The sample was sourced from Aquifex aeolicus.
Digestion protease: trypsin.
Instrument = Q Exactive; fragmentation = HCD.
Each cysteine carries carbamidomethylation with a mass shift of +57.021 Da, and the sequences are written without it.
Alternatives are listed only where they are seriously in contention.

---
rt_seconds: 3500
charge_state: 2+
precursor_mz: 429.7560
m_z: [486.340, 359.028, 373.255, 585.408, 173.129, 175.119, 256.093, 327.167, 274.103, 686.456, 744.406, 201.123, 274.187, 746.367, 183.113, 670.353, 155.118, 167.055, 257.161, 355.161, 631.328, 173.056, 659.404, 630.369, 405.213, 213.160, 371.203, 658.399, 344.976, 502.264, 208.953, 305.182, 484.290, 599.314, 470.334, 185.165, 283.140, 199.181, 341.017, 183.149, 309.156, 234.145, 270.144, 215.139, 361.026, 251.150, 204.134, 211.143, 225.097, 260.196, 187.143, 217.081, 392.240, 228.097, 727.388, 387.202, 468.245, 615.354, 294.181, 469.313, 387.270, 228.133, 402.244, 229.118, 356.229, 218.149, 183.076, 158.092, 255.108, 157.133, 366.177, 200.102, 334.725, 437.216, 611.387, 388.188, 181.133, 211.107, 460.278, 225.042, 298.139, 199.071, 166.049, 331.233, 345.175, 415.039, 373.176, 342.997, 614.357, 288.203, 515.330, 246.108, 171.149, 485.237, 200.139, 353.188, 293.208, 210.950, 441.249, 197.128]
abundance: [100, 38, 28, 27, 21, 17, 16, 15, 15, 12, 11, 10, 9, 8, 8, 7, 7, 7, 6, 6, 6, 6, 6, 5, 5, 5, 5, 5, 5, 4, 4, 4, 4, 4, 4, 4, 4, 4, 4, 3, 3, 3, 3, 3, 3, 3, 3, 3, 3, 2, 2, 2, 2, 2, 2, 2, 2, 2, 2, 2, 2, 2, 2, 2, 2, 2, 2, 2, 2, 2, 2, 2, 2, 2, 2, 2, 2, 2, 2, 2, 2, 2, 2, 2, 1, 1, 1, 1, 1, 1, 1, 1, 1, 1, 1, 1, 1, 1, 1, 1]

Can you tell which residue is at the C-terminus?
The residue is arginine (R).

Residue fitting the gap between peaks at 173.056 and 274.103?
A difference of 101.047 is observed; it matches threonine (T), residue mass 101.048.

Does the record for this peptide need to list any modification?
No.

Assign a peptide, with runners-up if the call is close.
GDTVLVVR [99%]

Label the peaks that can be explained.
175.119 y1, 274.187 y2, 373.255 y3, 486.340 y4, 585.408 y5, 293.208 y5^2, 686.456 y6, 173.056 b2, 274.103 b3, 373.176 b4, 158.092 y1-NH3, 257.161 y2-NH3, 356.229 y3-NH3, 469.313 y4-NH3, 334.725 y6-H2O^2, 392.240 y7-H2O^2, 256.093 b3-H2O, 355.161 b4-H2O, 468.245 b5-H2O, 246.108 a3, 345.175 a4, 173.129 TV-CO internal, 183.113 TV-H2O internal, 185.165 VL-CO internal, 199.071 DT-H2O internal, 201.123 TV internal, 213.160 VL internal, 217.081 DT internal

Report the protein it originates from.
Large ribosomal subunit protein uL24 (rplX, O67569), residues 9 to 16.

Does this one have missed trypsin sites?
None present.